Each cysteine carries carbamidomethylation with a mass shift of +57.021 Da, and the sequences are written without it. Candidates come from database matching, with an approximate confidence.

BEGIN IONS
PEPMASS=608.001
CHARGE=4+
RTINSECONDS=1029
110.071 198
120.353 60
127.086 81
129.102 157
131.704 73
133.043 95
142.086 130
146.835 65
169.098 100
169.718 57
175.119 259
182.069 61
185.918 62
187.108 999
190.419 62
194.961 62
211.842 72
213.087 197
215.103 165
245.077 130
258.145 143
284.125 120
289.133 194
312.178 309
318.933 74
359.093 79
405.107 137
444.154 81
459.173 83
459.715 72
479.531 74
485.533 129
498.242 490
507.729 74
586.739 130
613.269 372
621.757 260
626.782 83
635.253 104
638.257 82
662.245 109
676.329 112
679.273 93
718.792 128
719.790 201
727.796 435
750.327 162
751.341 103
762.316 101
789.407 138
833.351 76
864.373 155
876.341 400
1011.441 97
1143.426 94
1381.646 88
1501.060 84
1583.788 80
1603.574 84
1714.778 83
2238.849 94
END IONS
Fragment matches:
175.119	y1 +R
312.178	y2 +H
498.242	y4 +GE
613.269	y5 +N(deam)
750.327	y6 +H
864.373	y7 +N
1011.441	y8 +F
621.757	y10(2+) +AC
679.273	y11(2+) +D
727.796	y12(2+) +P
485.533	y12(3+)
215.103	b2 +DV
459.173	b4 +DE
876.341	b7 +CKE
718.792	y12-18(2+)
187.108	a2
213.087	internal-PD
245.077	internal-DE
258.145	internal-KE
284.125	internal-PDA
289.133	internal-CK
405.107	internal-DEC
444.154	internal-PDAC
110.071	immonium H
133.043	immonium C(cam)
Matches: {"DVDECKEVPDACFNHN(deam)GEHR": "99%"}
Modified residues: deamidation on N16
Chemical formula: C98H145N31O38S2
Calculated monoisotopic mass: 2427.9808 Da
Backbone bonds with an ion: 13 of 19
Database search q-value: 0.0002
Protein's organism: Homo sapiens

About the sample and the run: The digest was prepared with trypsin. MS/MS acquired on Q Exactive.